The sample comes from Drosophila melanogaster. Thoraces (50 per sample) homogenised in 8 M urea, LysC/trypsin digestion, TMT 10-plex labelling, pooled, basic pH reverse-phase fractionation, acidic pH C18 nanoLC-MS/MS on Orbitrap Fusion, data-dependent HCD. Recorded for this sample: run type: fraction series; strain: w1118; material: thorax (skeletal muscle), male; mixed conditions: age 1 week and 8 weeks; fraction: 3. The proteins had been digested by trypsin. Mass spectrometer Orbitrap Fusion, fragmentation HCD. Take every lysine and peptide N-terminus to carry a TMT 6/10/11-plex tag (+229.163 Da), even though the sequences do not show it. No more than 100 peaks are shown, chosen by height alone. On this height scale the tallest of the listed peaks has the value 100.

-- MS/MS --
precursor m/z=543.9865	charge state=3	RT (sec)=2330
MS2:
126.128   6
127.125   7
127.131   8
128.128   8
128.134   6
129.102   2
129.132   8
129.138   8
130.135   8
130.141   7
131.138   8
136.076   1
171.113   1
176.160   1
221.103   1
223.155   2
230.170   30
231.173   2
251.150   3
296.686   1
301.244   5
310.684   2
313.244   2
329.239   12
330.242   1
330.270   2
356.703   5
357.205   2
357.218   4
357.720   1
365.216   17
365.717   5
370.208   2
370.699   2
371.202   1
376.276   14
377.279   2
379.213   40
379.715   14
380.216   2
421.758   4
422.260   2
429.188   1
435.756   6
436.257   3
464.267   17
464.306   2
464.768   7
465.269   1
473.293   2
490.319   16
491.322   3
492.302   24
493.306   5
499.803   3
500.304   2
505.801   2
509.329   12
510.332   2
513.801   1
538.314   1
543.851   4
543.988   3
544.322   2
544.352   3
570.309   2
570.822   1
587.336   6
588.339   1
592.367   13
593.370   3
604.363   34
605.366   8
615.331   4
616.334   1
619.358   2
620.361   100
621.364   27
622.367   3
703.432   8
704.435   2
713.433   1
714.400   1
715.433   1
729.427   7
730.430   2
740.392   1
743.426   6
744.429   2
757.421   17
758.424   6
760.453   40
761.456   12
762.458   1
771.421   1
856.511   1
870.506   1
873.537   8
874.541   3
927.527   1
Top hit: VYQHLGVNNK [secure, 99%]
Mods: only the fixed ones
Elemental formula: C68[13C]8H122N18[15N]2O19
Calculated monoisotopic mass: 1628.9404 Da
Precursor mass error: -1.7 ppm
Matched intensity: 87%
Backbone bonds with an ion: 9 of 9
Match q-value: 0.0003
Measured neutral mass: 1628.938 Da
Explained peaks: 126.128 = reporter ion | 127.125 = reporter ion | 127.131 = reporter ion | 128.128 = reporter ion | 128.134 = reporter ion | 129.132 = reporter ion | 129.138 = reporter ion | 130.135 = reporter ion | 130.141 = reporter ion | 131.138 = reporter ion | 136.076 = imm Y | 171.113 = internal LG | 223.155 = internal HL-CO | 230.170 = tag ion | 231.173 = tag ion isotope | 251.150 = internal HL | 301.244 = a1 | 329.239 = b1 | 330.242 = b1 isotope | 370.208 = b4-H2O(2+) | 370.699 = b4-NH3(2+) | 371.202 = b4-NH3(2+) isotope | 376.276 = y1 | 377.279 = y1 isotope | 379.213 = b4(2+) | 379.715 = b4(2+) isotope | 380.216 = b4(2+) 2nd isotope | 429.188 = internal YQH | 435.756 = b5(2+) | 436.257 = b5(2+) isotope | 464.267 = b6(2+) | 464.306 = a2 | 464.768 = b6(2+) isotope | 465.269 = b6(2+) 2nd isotope | 473.293 = y2-NH3 | 490.319 = y2 | 491.322 = y2 isotope | 492.302 = b2 | 493.306 = b2 isotope | 505.801 = y7(2+) | 513.801 = b7(2+) | 538.314 = precursor-NH3(3+) | 543.988 = precursor(3+) | 544.322 = precursor(3+) isotope | 570.822 = b8(2+) | 587.336 = y3-NH3 | 588.339 = y3-NH3 isotope | 592.367 = a3 | 593.370 = a3 isotope | 604.363 = y3 | 605.366 = y3 isotope | 620.361 = b3 | 621.364 = b3 isotope | 622.367 = b3 2nd isotope | 703.432 = y4 | 704.435 = y4 isotope | 729.427 = a4 | 730.430 = a4 isotope | 740.392 = b4-NH3 | 743.426 = y5-NH3 | 744.429 = y5-NH3 isotope | 757.421 = b4 | 758.424 = b4 isotope | 760.453 = y5 | 761.456 = y5 isotope | 762.458 = y5 2nd isotope | 856.511 = y6-NH3 | 870.506 = b5 | 873.537 = y6 | 874.541 = y6 isotope | 927.527 = b6